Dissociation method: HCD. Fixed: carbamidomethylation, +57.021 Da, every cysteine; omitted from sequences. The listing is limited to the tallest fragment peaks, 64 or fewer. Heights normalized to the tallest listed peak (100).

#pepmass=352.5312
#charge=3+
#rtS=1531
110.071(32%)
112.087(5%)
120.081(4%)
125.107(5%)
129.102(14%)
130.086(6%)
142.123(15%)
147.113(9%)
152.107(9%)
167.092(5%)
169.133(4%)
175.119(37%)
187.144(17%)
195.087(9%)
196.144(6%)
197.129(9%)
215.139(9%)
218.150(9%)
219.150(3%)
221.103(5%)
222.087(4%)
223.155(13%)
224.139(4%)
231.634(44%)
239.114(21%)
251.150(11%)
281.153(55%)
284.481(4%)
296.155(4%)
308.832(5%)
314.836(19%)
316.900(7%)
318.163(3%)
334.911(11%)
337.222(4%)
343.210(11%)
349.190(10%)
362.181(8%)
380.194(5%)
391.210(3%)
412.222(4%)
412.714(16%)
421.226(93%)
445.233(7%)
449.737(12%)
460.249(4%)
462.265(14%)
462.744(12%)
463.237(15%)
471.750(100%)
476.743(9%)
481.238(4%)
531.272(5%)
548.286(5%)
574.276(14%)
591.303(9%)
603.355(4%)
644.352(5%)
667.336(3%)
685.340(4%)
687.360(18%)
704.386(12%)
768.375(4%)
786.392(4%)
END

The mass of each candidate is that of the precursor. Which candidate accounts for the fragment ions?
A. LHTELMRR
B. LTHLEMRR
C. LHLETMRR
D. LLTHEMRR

The answer is LTHLEMRR, option B. b and y ions with a match: 7 for A, 9 for B, 5 for C and 6 for D.

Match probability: 0.99
Explained peaks:
m/z 110.071: immonium H
m/z 112.087: immonium R-NH3
m/z 175.119: y1
m/z 187.144: a2
m/z 197.129: b2-H2O
m/z 215.139: b2
m/z 221.103: int TH-H2O
m/z 223.155: int HL-CO
m/z 224.139: b4-H2O++
m/z 231.634: y3++
m/z 239.114: int TH
m/z 251.150: int HL
m/z 281.153: y6+++
m/z 296.155: y4++
m/z 314.836: y7+++
m/z 362.181: int HLE-H2O
m/z 380.194: int HLE
m/z 412.222: y6-H2O++
m/z 412.714: y6-NH3++
m/z 421.226: y6++
m/z 445.233: y3-NH3
m/z 462.265: y3
m/z 462.744: y7-H2O++
m/z 463.237: y7-NH3++
m/z 471.750: y7++
m/z 481.238: int THLE
m/z 574.276: y4-NH3
m/z 591.303: y4
m/z 687.360: y5-NH3
m/z 704.386: y5